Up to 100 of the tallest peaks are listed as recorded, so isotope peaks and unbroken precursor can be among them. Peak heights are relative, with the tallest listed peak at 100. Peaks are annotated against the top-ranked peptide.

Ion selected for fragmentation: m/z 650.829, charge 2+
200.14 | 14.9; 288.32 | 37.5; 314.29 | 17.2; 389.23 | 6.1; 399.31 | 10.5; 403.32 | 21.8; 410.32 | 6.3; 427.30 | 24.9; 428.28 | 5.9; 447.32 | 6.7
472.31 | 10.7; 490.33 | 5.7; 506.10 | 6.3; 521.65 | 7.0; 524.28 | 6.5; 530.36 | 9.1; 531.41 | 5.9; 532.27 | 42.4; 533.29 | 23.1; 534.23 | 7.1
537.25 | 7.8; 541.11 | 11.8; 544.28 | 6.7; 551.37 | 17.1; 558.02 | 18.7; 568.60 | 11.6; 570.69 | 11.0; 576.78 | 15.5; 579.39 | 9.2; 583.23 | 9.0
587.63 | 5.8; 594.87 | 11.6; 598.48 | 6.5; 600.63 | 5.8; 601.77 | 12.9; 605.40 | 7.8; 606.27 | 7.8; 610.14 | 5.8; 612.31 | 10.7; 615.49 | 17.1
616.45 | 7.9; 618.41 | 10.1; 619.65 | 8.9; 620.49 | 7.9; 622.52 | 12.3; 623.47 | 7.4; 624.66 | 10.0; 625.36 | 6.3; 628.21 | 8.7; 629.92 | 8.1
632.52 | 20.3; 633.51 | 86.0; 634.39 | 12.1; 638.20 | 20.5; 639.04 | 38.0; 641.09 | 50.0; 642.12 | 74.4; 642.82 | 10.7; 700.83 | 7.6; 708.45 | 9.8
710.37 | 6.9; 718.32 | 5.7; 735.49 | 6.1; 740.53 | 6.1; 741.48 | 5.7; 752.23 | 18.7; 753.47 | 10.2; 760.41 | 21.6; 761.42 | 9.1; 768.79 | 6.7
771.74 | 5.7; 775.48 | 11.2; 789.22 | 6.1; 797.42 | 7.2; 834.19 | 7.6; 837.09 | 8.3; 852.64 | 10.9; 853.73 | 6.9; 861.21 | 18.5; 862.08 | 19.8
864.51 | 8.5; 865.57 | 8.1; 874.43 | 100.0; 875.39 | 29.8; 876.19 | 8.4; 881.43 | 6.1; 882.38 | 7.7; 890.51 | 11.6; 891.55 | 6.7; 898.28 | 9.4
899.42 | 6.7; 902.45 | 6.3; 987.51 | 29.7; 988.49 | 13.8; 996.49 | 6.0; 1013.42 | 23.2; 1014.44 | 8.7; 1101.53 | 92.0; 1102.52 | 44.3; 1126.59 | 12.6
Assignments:
* 200.14 = b2
* 288.32 = y2
* 314.29 = b3 or y5-H2O++
* 399.31 = a4
* 403.32 = y3
* 410.32 = b4-NH3
* 427.30 = b4
* 428.28 = b4 M+1
* 524.28 = b5-NH3
* 532.27 = y4
* 551.37 = y9++
* 615.49 = y10++
* 642.12 = precursor-H2O++
* 760.41 = y6
* 761.42 = y6 M+1
* 874.43 = y7
* 875.39 = y7 M+1
* 881.43 = b8-NH3
* 987.51 = y8
* 988.49 = y8 M+1
* 996.49 = b9-NH3
* 1013.42 = b9
* 1014.44 = b9 M+1
* 1101.53 = y9
* 1102.52 = y9 M+1
* 1126.59 = b10
Hits:
1) AQNLNDLEDLR (99%)
Formula: C53H89N17O21
Calculated mass: 1299.6419 Da
Intensity explained: 45%
Bond coverage: 9 of 10
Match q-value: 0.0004
Measured neutral mass: 1299.643 Da
Order taken from the database: D6-L7

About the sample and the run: Species in the dataset: Bathymodiolus thermophilus and Bathymodiolus azoricus. The sample: material: gill tissue. Proteolytic enzyme: trypsin. Fragment tolerance: 0.5 m/z.